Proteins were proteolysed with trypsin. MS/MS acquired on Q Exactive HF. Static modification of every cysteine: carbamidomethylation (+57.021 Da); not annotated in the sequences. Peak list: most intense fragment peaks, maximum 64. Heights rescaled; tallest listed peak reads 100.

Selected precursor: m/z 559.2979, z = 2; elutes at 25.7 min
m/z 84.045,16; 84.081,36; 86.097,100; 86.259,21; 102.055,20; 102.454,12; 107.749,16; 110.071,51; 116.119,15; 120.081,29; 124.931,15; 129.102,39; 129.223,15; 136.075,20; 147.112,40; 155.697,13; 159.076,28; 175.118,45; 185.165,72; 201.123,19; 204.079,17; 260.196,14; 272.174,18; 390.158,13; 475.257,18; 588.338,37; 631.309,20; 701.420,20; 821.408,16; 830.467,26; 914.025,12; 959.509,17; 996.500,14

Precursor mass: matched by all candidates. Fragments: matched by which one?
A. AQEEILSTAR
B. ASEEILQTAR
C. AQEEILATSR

B; ASEEILQTAR.

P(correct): 99%
Peak assignments: 86.097: imm L/I; 175.118: y1; 588.338: y5; 159.076: b2; 830.467: y7; 102.055: imm E; 701.420: y6; 475.257: y4; 959.509: y8; 84.045: imm E-H2O